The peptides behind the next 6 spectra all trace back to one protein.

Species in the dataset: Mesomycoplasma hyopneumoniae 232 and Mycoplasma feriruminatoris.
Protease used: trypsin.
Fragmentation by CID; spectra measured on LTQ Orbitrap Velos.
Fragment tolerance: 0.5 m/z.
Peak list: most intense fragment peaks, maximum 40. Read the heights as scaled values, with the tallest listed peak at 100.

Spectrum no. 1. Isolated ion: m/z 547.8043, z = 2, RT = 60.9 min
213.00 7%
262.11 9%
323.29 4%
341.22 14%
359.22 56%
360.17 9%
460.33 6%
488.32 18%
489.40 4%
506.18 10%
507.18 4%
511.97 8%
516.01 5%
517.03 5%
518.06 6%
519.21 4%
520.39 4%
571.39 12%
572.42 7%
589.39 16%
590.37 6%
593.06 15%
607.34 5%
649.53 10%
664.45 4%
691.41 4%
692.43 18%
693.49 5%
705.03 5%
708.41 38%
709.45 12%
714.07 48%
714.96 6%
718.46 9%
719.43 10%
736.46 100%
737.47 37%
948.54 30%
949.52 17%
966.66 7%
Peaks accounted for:
  262.11 y2 +DK
  359.22 y3 +P
  506.18 y4 +F
  607.34 y5 +T
  488.32 b4
  589.39 b5 +T
  736.46 b6 +F
  948.54 b8 +PD
  341.22 y3-H2O
  571.39 b5-H2O
  718.46 b6-H2O
  719.43 b6-NH3
  460.33 a4
  708.41 a6
  360.17 y3 isotope
  489.40 b4 isotope
  507.18 y4 isotope
  737.47 b6 isotope
  949.52 b8 isotope
Peptide: RAFITFPDK
Conf.: very strong, 99%
Alternatives: none

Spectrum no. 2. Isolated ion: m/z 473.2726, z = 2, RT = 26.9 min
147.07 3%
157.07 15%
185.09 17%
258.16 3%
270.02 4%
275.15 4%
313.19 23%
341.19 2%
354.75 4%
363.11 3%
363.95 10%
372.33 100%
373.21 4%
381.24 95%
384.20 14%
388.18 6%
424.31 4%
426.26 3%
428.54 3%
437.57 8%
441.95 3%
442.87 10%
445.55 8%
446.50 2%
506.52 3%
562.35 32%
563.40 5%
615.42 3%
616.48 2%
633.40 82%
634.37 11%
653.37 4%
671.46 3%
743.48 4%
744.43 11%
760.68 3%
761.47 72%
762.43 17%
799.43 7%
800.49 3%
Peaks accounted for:
  147.07 y1 +K
  275.15 y2 +Q
  388.18 y3 +I
  562.35 y5 +SS
  633.40 y6 +A
  761.47 y7 +Q
  381.24 y7 2+
  437.57 y8 2+ +I
  185.09 b2 +AI
  313.19 b3 +Q
  384.20 b4 +A
  671.46 b7 +SSI
  799.43 b8 +Q
  258.16 y2-NH3
  615.42 y6-H2O
  743.48 y7-H2O
  744.43 y7-NH3
  372.33 y7-H2O 2+
  653.37 b7-H2O
  157.07 a2
  563.40 y5 isotope
  634.37 y6 isotope
  762.43 y7 isotope
  800.49 b8 isotope
Peptide: AIQASSIQK
Conf.: very strong, 99%
Alternatives: none

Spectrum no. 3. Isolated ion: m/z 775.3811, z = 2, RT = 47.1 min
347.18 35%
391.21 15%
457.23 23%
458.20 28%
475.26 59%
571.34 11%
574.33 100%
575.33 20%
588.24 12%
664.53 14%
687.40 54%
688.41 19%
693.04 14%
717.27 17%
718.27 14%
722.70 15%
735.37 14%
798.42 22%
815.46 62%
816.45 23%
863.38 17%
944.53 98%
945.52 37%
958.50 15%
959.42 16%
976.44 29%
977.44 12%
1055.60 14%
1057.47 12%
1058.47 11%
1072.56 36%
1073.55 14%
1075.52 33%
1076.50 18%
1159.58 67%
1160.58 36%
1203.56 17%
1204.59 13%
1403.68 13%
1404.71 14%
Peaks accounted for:
  347.18 y3 +AEK
  475.26 y4 +Q
  574.33 y5 +V
  687.40 y6 +I
  815.46 y7 +Q
  944.53 y8 +E
  1072.56 y9 +Q
  1159.58 y10 +S
  391.21 b4
  735.37 b7 +SQE
  863.38 b8 +Q
  976.44 b9 +I
  1075.52 b10 +V
  1203.56 b11 +Q
  1403.68 b13 +AE
  457.23 y4-H2O
  458.20 y4-NH3
  798.42 y7-NH3
  1055.60 y9-NH3
  571.34 y10-H2O 2+
  664.53 y12-H2O 2+
  693.04 y13-H2O 2+
  588.24 b6-H2O
  717.27 b7-H2O
  958.50 b9-H2O
  959.42 b9-NH3
  1057.47 b10-H2O
  575.33 y5 isotope
  688.41 y6 isotope
  816.45 y7 isotope
  945.52 y8 isotope
  977.44 b9 isotope
  1073.55 y9 isotope
  1076.50 b10 isotope
  1160.58 y10 isotope
  1204.59 b11 isotope
Peptide: FGGESQEQIVQAEK
Conf.: very strong, 99%
Alternatives: none

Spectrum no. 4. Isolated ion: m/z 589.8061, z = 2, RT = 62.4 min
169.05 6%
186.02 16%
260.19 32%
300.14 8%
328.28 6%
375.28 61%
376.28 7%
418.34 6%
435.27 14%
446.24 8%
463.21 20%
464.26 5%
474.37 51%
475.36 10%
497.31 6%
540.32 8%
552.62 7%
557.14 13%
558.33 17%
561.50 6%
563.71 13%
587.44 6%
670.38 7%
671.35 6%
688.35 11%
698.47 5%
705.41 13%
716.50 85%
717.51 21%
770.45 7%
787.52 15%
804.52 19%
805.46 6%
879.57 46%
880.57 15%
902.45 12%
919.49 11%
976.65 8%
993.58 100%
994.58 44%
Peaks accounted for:
  260.19 y2 +LK
  375.28 y3 +D
  474.37 y4 +V
  587.44 y5 +I
  716.50 y6 +E
  879.57 y7 +Y
  993.58 y8 +N
  497.31 y8 2+
  561.50 y9 2+ +Q
  186.02 b2 +GQ
  300.14 b3 +N
  463.21 b4 +Y
  705.41 b6 +EI
  804.52 b7 +V
  919.49 b8 +D
  698.47 y6-H2O
  976.65 y8-NH3
  169.05 b2-NH3
  446.24 b4-NH3
  688.35 b6-NH3
  902.45 b8-NH3
  435.27 a4
  376.28 y3 isotope
  464.26 b4 isotope
  475.36 y4 isotope
  717.51 y6 isotope
  805.46 b7 isotope
  880.57 y7 isotope
  994.58 y8 isotope
Peptide: GQNYEIVDLK
Conf.: very strong, 99%
Alternatives: none

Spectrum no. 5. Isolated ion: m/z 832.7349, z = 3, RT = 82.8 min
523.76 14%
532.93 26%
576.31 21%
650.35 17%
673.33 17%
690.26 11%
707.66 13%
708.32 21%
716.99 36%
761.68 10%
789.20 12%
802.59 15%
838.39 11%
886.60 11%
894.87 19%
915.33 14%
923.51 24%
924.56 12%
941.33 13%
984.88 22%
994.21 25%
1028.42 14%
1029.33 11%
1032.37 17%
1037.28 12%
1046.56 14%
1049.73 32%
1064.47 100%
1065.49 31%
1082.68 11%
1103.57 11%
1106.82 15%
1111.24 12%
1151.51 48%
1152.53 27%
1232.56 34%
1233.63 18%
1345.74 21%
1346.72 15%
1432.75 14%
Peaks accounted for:
  650.35 y6
  838.39 y8 +ST
  1064.47 y10 +PE
  532.93 y10 2+
  1151.51 y11 +S
  576.31 y11 2+
  894.87 y17 2+
  994.21 y19 2+ +PT
  1111.24 y21 2+ +FS
  708.32 b6
  1103.57 b10
  1232.56 b11 +E
  1345.74 b12 +I
  673.33 b12 2+
  1432.75 b13 +S
  716.99 b13 2+
  1082.68 b20 2+
  1046.56 y10-H2O
  690.26 b6-H2O
  1032.37 b9 or b19 2+
  1065.49 y10 isotope
  1152.53 y11 isotope
  1233.63 b11 isotope
  1346.72 b12 isotope
Peptide: QFFSPTPNLAEISPESTSETSAR
Conf.: very strong, 98%
Alternatives: none

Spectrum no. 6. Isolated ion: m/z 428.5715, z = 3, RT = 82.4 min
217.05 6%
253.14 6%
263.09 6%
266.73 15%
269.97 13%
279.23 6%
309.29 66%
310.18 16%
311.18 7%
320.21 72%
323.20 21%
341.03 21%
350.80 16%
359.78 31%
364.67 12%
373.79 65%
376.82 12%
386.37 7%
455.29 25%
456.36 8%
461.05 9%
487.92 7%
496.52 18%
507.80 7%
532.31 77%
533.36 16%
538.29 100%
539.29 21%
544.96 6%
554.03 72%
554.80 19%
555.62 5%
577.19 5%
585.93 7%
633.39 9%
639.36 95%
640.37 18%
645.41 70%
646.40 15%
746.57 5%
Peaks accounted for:
  310.18 y2 +YK
  538.29 y4 +DL
  639.36 y5 +T
  320.21 y5 2+
  376.82 y6 2+ +I
  507.80 y8 2+ +FD
  585.93 y9 2+ +R
  532.31 b4
  266.73 b4 2+
  645.41 b5 +I
  323.20 b5 2+
  746.57 b6 +T
  373.79 b6 2+
  487.92 b8 2+ +DL
  253.14 b2-NH3
  364.67 b6-H2O 2+
  533.36 b4 isotope
  539.29 y4 isotope
  640.37 y5 isotope
  646.40 b5 isotope
Peptide: IRFDITDLYK
Conf.: very strong, 99%
Alternatives: none

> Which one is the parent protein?
DUF1410 domain-containing protein (mhp446, Q600K9, Mesomycoplasma hyopneumoniae).